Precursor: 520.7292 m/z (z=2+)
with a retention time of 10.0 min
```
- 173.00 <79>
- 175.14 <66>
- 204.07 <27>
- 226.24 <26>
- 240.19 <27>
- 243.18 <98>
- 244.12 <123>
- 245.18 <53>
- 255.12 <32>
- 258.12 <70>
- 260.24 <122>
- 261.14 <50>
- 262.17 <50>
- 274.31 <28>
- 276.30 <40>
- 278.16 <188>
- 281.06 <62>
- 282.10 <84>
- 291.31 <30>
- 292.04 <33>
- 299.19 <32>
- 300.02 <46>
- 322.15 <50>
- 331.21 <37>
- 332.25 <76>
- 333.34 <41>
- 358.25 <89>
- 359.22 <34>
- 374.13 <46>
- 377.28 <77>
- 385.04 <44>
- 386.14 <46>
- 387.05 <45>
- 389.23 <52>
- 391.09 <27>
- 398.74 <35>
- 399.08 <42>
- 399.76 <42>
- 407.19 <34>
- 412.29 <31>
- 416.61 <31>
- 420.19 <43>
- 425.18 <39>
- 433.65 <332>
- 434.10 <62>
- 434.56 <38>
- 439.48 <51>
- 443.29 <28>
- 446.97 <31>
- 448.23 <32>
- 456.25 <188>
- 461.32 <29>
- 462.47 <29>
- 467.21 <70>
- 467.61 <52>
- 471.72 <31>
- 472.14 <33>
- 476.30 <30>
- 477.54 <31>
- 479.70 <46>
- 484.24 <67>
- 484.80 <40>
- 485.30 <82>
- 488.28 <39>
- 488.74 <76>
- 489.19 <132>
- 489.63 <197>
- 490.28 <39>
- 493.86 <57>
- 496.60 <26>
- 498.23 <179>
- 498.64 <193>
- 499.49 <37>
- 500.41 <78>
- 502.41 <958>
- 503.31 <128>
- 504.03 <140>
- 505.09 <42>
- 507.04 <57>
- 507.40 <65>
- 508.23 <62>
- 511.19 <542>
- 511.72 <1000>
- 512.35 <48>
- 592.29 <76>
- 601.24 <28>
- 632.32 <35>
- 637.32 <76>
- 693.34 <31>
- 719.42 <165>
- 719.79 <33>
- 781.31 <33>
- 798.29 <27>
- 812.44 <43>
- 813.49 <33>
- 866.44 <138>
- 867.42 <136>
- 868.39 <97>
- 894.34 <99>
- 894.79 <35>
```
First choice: SSM[+15.9949]SDQELK
Confidence: 99%
Modified residues: oxidation on M3
Chemical formula: C40H69N11O19S
Matched intensity: 25%
Backbone bonds with an ion: 6 of 8
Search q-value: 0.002
Precursor neutral mass: 1039.444 Da
Peak identities: b2 175.14, y2-NH3 243.18, y2 260.24, b3 322.15, y3 389.23, y7++ 433.65, p-H2O++ 511.72, y5 632.32, y6 719.42, b7 781.31, y7 866.44, b8 894.34

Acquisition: Sample source (organism): Prymnesium parvum. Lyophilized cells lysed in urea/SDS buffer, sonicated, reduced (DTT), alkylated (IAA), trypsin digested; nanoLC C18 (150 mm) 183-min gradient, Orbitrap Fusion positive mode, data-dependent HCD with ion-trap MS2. Experimental condition: strain: 12B1; material: lyophilized cell pellet; extract: tryptic peptides (urea/SDS lysate). The digesting enzyme was trypsin. Fragmentation: CID; instrument: Orbitrap Fusion. Low-resolution MS/MS; allow 0.5 m/z on fragment masses.